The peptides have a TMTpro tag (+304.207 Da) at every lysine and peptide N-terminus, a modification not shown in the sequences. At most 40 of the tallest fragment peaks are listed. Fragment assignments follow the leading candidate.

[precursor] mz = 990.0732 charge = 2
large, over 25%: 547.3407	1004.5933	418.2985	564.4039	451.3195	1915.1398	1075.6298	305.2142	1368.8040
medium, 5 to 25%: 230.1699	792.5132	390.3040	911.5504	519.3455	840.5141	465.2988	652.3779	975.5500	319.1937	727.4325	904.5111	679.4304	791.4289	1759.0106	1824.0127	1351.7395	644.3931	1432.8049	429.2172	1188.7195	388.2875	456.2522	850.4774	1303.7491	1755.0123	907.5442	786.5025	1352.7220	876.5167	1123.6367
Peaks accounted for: 451.3195: y_1 +K; 564.4039: y_2 +L; 679.4304: y_3 +D; 792.5132: y_4 +L; 907.5442: y_5 +D; 1004.5933: y_6 +P; 1075.6298: y_7 +A; 1188.7195: y_8 +I; 1432.8049: y_10 +PM(+15.99); 418.2985: b_1 +L; 547.3407: b_2 +E; 644.3931: b_3 +P; 791.4289: b_4 +M(+15.99); 904.5111: b_5 +I; 975.5500: b_6 +A; 1368.8040: y_10-CH4SO; 727.4325: b_4-CH4SO; 840.5141: b_5-CH4SO; 911.5504: b_6-CH4SO; 1123.6367: b_8-CH4SO; 1351.7395: b_10-CH4SO; 390.3040: a_1; 519.3455: a_2; 876.5167: a_5; 429.2172: int(PM(+15.99)IA); 305.2142: cleaved tag
Possible sequences:
1. LEPM(+15.99)IAPDLDLK (0.99)
Modifications: oxidation on M4; Calculated mass: 1978.1306 Da; Precursor mass error: +0.6 ppm; Bond coverage: 11 of 11; Precursor neutral mass: 1978.132 Da; Order taken from the database: none

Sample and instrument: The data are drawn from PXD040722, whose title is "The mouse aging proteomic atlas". Biological source: Mus musculus. Sample details: strain: C57BL/6J; genotype: wild type; mixed in run: ages 6, 15, 24 and 30 months. The enzyme used for digestion was trypsin. Acquisition was done on Orbitrap Fusion Lumos.